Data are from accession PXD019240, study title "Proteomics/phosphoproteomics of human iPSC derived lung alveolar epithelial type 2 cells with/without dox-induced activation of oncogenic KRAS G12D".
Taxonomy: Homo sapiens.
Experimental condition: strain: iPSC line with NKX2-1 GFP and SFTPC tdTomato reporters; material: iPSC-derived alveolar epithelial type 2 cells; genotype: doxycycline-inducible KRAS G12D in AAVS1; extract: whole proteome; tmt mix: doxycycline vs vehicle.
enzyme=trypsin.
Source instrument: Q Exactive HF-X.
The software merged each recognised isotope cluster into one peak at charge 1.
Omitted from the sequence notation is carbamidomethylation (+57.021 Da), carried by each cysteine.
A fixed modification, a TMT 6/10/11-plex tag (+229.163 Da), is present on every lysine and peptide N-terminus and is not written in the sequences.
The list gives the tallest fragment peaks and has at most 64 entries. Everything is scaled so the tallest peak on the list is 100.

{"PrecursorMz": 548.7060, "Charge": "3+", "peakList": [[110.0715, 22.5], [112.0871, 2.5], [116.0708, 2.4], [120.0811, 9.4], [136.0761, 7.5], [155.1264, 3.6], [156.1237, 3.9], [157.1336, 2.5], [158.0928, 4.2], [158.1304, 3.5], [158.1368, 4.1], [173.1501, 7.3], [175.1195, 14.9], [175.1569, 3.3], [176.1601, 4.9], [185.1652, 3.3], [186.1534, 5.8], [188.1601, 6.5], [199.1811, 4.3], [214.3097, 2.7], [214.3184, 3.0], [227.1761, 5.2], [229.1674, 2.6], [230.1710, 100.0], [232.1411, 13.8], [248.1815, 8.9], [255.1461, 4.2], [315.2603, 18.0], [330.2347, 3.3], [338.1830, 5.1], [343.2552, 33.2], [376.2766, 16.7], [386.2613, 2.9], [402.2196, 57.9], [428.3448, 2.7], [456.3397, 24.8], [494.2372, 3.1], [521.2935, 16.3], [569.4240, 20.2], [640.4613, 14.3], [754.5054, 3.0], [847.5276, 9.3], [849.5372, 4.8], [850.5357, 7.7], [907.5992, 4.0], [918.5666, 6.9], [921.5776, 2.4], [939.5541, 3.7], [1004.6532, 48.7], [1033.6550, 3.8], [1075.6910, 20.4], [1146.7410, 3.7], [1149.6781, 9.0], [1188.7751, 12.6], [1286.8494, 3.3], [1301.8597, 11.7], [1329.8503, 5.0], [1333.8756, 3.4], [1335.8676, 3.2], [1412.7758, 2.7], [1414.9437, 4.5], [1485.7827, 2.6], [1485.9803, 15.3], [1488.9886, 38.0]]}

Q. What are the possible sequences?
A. LLLAPSSKK [99%]

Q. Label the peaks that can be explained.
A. 230.17 is whole tag, 1004.65 is y(5), 343.26 is b(1), 456.34 is b(2), 1075.69 is y(6), 569.42 is b(3), 315.26 is a(1), 376.28 is y(1), 640.46 is b(4), 1188.78 is y(7), 1301.86 is y(8), 907.60 is y(4), 428.34 is a(2)

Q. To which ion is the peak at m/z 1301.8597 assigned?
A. m/z 1301.8597 represents y(8), namely the last 8 residues (LLAPSSKK), charge 1+.